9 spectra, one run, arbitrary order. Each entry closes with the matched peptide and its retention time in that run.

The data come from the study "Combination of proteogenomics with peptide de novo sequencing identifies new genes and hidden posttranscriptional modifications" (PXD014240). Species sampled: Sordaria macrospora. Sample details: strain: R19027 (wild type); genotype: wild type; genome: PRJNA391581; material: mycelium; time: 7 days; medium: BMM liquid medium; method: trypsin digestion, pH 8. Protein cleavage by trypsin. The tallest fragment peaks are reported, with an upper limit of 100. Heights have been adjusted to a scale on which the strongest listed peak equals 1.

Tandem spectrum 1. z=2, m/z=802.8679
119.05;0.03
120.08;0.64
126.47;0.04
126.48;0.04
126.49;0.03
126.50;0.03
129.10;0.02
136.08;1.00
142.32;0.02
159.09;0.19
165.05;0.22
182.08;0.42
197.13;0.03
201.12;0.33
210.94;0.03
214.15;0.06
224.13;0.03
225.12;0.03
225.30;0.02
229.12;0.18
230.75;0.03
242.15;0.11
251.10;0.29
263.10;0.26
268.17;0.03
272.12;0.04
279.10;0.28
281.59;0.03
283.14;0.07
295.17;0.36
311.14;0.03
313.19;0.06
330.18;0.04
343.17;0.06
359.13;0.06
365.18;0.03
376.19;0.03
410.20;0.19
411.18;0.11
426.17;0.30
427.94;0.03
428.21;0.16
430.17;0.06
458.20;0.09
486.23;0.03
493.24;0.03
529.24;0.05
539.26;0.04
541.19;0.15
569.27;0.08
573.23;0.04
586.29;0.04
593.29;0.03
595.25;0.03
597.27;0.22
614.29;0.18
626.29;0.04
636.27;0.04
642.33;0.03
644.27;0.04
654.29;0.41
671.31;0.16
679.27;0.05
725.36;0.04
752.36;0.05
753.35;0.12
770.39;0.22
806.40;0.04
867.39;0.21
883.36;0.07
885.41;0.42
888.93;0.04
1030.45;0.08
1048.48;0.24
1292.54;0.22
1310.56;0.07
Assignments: y1 +Y (182.08), y2 +L (295.17), y10 (1292.54), b2 +QL (242.15), b3 +A (313.19), b4 +D (428.21), b5 +W (614.29), b6 +G (671.31), b7 +V (770.39), b8 +D (885.41), b9 +Y (1048.48), b11 +FD (1310.56), y4-H2O (539.26), b2-NH3 (225.12), b4-H2O (410.20), b4-NH3 (411.18), b5-NH3 (597.27), b6-NH3 (654.29), b7-H2O (752.36), b7-NH3 (753.35), b8-H2O (867.39), b9-H2O (1030.45), a2 (214.15), internal DL-CO (201.12), internal DL (229.12), internal DY-CO (251.10), internal FD (263.10), internal GVD (272.12), internal DY (279.10), internal WGV (343.17), internal DWG (359.13), internal FDL (376.19), internal DYF (426.17), internal ADWG (430.17), internal DWGV (458.20), internal DYFD (541.19), imm F (120.08), imm Y (136.08), imm W (159.09)
Best hit: QLADWGVDYFDLY
Probability: 99%
Recorded at 109.7 min

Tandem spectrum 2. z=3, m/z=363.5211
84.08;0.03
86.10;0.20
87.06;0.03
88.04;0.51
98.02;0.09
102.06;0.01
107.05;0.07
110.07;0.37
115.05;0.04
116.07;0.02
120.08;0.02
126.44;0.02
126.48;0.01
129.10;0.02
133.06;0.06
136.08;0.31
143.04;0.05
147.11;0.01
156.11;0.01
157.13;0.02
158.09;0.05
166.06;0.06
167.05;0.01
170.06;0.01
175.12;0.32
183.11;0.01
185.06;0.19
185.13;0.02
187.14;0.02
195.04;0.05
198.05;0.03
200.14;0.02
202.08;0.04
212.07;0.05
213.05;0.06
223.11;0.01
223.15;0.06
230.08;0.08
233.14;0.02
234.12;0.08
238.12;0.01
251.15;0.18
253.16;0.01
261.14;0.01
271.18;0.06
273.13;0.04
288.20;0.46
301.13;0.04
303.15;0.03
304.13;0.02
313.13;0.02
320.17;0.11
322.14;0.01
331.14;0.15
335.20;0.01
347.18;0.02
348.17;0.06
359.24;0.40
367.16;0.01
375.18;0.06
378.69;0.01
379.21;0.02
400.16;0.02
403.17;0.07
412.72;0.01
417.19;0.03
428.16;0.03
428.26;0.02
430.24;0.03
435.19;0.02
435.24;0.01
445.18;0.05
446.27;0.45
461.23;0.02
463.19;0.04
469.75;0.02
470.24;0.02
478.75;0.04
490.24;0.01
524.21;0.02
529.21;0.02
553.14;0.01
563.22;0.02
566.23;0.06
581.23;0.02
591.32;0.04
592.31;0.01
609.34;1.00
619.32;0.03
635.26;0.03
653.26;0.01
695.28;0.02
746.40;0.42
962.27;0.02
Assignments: y1 +R (175.12), y2 +L (288.20), y3 +A (359.24), y4 +S (446.27), y5 +Y (609.34), y6 +H (746.40), y7^2+ +L (430.24), b2 +DN (230.08), y1-NH3 (158.09), y2-NH3 (271.18), y4-H2O (428.26), y5-H2O (591.32), y5-NH3 (592.31), y8-NH3^2+ (478.75), b2-H2O (212.07), b2-NH3 (213.05), b4-NH3 (463.19), a1 (88.04), a2 (202.08), internal AL-CO (157.13), internal AL (185.13), internal LH-CO (223.15), internal LH (251.15), internal HY-CO (273.13), internal HY (301.13), internal YSA-H2O (304.13), internal YSA (322.14), imm L/I (86.10), imm N (87.06), imm H (110.07), imm Y (136.08)
Best hit: DNLHYSALR
Probability: 99%
Recorded at 19.6 min

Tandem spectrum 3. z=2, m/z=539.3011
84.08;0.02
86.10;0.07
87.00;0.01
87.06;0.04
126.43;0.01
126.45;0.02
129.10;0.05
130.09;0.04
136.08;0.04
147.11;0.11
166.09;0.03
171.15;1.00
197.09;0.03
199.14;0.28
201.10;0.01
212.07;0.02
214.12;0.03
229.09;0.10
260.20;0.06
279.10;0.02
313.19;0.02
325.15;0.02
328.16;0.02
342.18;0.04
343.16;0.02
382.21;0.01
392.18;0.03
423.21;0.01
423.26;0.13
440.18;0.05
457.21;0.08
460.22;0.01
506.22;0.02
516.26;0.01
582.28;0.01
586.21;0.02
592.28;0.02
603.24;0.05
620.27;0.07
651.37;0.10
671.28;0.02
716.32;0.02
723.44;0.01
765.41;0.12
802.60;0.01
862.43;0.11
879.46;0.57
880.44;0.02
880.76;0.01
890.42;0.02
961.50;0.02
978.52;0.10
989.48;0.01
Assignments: y1 +K (147.11), y2 +L (260.20), y3 +Y (423.26), y5 +ID (651.37), y6 +N (765.41), y7 +N (879.46), y8 +V (978.52), b2 +VV (199.14), b3 +N (313.19), y1-H2O (129.10), y1-NH3 (130.09), y7-NH3 (862.43), y8-NH3 (961.50), a2 (171.15), internal NN-CO (201.10), internal VN (214.12), internal NN (229.09), internal DY (279.10), internal VNN (328.16), internal NNI (342.18), internal NID (343.16), internal IDY (392.18), internal NNID (457.21), internal NIDY (506.22), imm K-NH3 (84.08), imm L/I (86.10), imm N (87.06), imm Y (136.08)
Best hit: VVNNIDYLK
Probability: 99%
Recorded at 34.5 min

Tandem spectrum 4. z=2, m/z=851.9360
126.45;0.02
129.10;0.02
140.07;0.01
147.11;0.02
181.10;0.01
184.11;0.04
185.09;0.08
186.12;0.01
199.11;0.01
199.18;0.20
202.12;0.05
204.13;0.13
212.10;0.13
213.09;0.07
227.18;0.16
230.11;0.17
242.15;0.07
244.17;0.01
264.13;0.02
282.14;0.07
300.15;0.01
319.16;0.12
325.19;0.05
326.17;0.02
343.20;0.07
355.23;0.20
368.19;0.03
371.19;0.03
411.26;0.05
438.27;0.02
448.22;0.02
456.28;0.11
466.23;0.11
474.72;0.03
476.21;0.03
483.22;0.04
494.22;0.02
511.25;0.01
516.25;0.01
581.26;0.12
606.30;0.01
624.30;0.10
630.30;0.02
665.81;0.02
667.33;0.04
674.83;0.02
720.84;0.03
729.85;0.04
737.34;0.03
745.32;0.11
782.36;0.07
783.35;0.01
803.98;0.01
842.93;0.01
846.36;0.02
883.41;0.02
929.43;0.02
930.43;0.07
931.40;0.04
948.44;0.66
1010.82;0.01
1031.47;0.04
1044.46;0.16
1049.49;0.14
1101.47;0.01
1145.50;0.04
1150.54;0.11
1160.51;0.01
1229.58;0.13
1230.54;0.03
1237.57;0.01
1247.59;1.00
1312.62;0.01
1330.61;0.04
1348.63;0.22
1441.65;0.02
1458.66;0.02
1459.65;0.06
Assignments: y1 +K (147.11), y2 +G (204.13), y3 +N(+0.98) (319.16), y4 +F (466.23), y5 +D (581.26), y7 +GV (737.34), y9 +PN (948.44), y9^2+ (474.72), y10 +T (1049.49), y11 +T (1150.54), y12 +P (1247.59), y12^2+ (624.30), y13 +T (1348.63), y13^2+ (674.83), b2 +IL (227.18), b3 +Q (355.23), b4 +T (456.28), y1-H2O (129.10), y2-H2O (186.12), y4-H2O (448.22), y9-H2O (930.43), y9-NH3 (931.40), y10-H2O (1031.47), y10-H2O^2+ (516.25), y12-H2O (1229.58), y13-H2O^2+ (665.81), y14-NH3 (1459.65), y14-H2O^2+ (729.85), b4-H2O (438.27), a2 (199.18), prec-H2O^2+ (842.93), internal TP-H2O (181.10), internal PN-CO (184.11), internal TP (199.11), internal QT-CO (202.12), internal PN (212.10), internal QT (230.11), internal LQ (242.15), internal TPT-H2O (282.14), internal TPT (300.15), internal LQT-H2O (325.19), internal LQT (343.20), internal PNGV (368.19), internal PNGVD (483.22), internal PTTPN (511.25)
Best hit: ILQTPTTPNGVDFN(+0.98)GK
Probability: 99%
Recorded at 51.7 min

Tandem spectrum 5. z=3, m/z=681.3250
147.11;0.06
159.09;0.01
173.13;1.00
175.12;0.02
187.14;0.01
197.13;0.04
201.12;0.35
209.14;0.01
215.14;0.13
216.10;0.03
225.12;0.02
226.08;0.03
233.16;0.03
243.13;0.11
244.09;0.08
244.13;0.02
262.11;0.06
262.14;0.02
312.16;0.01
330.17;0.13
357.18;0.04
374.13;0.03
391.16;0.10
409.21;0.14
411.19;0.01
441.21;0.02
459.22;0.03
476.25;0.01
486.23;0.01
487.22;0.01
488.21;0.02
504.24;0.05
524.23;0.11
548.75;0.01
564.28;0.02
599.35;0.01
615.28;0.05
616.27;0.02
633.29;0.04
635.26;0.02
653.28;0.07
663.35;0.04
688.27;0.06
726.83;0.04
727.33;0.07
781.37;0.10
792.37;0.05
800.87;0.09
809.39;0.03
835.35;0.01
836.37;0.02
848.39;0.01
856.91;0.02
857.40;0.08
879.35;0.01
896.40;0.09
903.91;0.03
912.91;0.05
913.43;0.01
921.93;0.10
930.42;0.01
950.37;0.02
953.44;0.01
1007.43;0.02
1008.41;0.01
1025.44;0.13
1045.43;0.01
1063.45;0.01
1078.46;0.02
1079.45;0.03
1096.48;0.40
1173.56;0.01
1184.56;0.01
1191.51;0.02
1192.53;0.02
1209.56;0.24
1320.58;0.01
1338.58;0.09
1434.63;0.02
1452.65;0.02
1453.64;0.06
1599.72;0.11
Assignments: y1 +K (147.11), y2 +D (262.14), y3 +F (409.21), y4 +N(+0.98) (524.23), y5 +E (653.28), y6 +K (781.37), y7 +D (896.40), y8 +E (1025.44), y9 +A (1096.48), y9^2+ (548.75), y10 +I (1209.56), y12 +NE (1452.65), y12^2+ (726.83), y13 +F (1599.72), y14^2+ +L (856.91), b2 +SL (201.12), b3 +E (330.17), y2-H2O (244.13), y5-H2O (635.26), y8-H2O (1007.43), y8-NH3 (1008.41), y9-H2O (1078.46), y9-NH3 (1079.45), y10-NH3 (1192.53), y12-H2O (1434.63), y14-NH3^2+ (848.39), y15-NH3^2+ (912.91), b3-H2O (312.16), a2 (173.13), internal LE-CO (215.14), internal NE-CO (216.10), internal LE-H2O (225.12), internal NE-H2O (226.08), internal LE (243.13), internal NE (244.09), internal NEI (357.18), internal FNE (391.16), internal ELFN (504.24)
Best hit: SLELFNEIAEDKEN(+0.98)FDK
Probability: 99%
Recorded at 67.2 min

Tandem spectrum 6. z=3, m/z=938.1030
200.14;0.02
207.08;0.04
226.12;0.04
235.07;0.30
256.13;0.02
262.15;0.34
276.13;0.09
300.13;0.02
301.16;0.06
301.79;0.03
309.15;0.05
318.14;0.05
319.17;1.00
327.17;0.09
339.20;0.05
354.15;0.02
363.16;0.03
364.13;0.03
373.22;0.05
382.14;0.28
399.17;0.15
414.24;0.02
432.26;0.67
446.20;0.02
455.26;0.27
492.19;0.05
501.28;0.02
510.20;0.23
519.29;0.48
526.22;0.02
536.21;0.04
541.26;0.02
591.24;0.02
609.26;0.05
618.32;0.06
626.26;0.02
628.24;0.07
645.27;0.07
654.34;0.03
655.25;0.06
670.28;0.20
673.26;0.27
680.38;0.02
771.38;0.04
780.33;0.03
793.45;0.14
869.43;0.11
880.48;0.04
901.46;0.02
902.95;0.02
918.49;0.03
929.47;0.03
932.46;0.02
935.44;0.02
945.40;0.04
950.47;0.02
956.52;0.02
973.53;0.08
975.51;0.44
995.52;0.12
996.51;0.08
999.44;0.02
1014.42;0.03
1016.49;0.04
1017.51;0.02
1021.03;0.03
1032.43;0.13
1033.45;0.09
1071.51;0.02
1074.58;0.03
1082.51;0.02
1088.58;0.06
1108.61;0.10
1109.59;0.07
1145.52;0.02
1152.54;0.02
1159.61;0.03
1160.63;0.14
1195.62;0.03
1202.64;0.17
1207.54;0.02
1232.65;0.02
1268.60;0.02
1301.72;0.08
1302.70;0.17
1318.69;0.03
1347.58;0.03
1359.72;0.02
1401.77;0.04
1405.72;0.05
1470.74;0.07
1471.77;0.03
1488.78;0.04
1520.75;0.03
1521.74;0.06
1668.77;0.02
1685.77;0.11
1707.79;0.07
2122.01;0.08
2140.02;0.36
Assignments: y2 +SR (262.15), y3 +G (319.17), y4 +L (432.26), y5 +S (519.29), y6 +C(+47.98) (670.28), y8 +FQ (945.40), y9 +S (1032.43), y10 +I (1145.52), y12 +SD (1347.58), y15 +PQI (1685.77), y20 (2140.02), b2 +M(+15.99)S (235.07), b3 +F (382.14), b4 +Q (510.20), b5 +Y (673.26), y3-H2O (301.16), y4-H2O (414.24), y5-H2O (501.28), y7-H2O (780.33), y9-H2O (1014.42), y20-H2O (2122.01), b3-CH4SO (318.14), b3-H2O (364.13), b4-CH4SO (446.20), b4-H2O (492.19), b5-CH4SO (609.26), b5-H2O (655.25), b11-NH3 (1207.54), a2 (207.08), a3 (354.15), a5 (645.27), internal AK (200.14), internal PQ (226.12), internal PGT (256.13), internal FQ (276.13), internal PGTA (327.17), internal PQI (339.20), internal SFQ (363.16), internal PGTAK (455.26), internal PQISD (541.26), internal PQISDI (654.34)
Best hit: M(+15.99)SFQYPGTAKPQISDISFQC(+47.98)SLGSR
Probability: 90%
Recorded at 68.4 min

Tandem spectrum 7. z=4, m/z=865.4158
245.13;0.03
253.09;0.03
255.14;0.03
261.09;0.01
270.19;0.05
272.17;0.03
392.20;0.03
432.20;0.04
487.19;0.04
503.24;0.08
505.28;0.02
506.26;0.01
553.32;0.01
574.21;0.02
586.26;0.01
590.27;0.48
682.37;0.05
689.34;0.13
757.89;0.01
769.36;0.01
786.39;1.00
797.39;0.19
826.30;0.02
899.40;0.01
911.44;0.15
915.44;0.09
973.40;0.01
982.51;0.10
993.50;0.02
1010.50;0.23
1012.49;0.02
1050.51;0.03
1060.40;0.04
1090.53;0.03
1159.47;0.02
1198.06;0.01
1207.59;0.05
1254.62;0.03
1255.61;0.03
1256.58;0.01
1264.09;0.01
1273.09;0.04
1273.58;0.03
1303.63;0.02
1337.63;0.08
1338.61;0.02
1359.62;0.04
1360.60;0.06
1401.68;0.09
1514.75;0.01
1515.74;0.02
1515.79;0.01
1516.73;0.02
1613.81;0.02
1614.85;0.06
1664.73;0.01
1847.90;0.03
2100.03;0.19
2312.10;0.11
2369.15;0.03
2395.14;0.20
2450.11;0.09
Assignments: y2 +PR (272.17), y3 +C(+57.02) (432.20), y4 +A (503.24), y5 +S (590.27), y6 +V (689.34), y7 +P (786.39), y8 +E (915.44), b2 +RI (270.19), b4 +PW (553.32), b5 +E (682.37), b6 +N(+0.98) (797.39), b7 +N (911.44), b8 +V (1010.50), b10 +PF (1254.62), b11 +F (1401.68), b12^2+ +L (757.89), b17 (2100.03), b17^2+ (1050.51), b19 +PD (2312.10), y2-NH3 (255.14), y7-NH3 (769.36), b9-NH3 (1090.53), b20-H2O (2395.14), b20-H2O^2+ (1198.06), b21-NH3^2+ (1264.09), a8 (982.51), internal PF (245.13), internal HD (253.09), internal ME (261.09), internal PFF (392.20), internal SFHD (487.19), internal PFFL (505.28), internal PDTME (574.21), b10 13C (1255.61)
Best hit: RIPWEN(+0.98)NVPFFLVSFHDPDTMEPVSAC(+57.02)PR
Probability: 95%
Recorded at 92.2 min

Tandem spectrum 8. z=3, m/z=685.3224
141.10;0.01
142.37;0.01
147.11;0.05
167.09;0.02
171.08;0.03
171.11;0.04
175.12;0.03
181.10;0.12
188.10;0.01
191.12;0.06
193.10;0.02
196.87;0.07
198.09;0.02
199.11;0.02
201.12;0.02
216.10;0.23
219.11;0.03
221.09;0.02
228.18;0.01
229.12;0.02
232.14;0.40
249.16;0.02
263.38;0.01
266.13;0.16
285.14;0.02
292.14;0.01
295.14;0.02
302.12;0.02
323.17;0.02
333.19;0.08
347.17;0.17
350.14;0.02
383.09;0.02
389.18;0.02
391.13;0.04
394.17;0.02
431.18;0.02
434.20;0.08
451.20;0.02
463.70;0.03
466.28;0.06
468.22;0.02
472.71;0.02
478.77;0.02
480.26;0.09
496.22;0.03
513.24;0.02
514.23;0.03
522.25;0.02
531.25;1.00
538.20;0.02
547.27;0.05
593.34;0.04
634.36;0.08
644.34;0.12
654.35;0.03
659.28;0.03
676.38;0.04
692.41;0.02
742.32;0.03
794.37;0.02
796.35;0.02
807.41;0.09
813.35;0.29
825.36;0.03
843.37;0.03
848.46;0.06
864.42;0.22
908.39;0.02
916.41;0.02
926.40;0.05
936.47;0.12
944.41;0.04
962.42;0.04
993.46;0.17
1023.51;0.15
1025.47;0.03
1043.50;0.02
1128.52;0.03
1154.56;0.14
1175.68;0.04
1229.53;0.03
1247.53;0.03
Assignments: y1 +R (175.12), y2 +G (232.14), y3 +N(+0.98) (347.17), y4 +S (434.20), y5 +P (531.25), y5^2+ (266.13), y6 +I (644.34), y7 +Y (807.41), y8 +G (864.42), y9 +E (993.46), b2 +FA (219.11), b5 +GGY (496.22), b6 +Y (659.28), b9 +TTT (962.42), y5-H2O (513.24), y5-NH3 (514.23), b7-H2O (742.32), b8-H2O (843.37), b9-H2O (944.41), b12-H2O (1229.53), a2 (191.12), a5 (468.22), internal GY-CO (193.10), internal TV (201.12), internal GY (221.09), internal VE (229.12), internal EGY (350.14)
Best hit: FAGGYYTTTVEGYIPSN(+0.98)GR
Probability: 99%
Recorded at 64.9 min

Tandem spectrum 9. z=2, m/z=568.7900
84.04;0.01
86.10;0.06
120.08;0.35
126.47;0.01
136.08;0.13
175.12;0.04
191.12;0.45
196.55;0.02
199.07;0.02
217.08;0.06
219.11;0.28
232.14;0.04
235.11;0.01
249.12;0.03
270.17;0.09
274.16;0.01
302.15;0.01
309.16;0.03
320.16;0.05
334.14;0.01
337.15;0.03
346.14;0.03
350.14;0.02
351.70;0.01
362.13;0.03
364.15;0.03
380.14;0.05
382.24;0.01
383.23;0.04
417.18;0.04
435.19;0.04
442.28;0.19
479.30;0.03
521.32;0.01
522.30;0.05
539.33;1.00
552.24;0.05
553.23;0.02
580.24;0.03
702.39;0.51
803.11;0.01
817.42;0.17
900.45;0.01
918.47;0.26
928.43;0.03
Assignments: y1 +R (175.12), y2 +G (232.14), y4 +PL (442.28), y5 +P (539.33), y5^2+ (270.17), y6 +Y (702.39), y6^2+ (351.70), y7 +D (817.42), y8 +T (918.47), b2 +AF (219.11), b3 +T (320.16), b4 +D (435.19), y5-NH3 (522.30), y8-H2O (900.45), b3-H2O (302.15), b4-H2O (417.18), b5-H2O (580.24), a2 (191.12), internal TD-H2O (199.07), internal TD (217.08), internal FT (249.12), internal FTD-H2O (346.14), internal TDY-H2O (362.13), internal FTD (364.15), internal TDY (380.14), imm L/I (86.10), imm F (120.08), imm Y (136.08)
Best hit: AFTDYPPLGR
Probability: 99%
Recorded at 46.5 min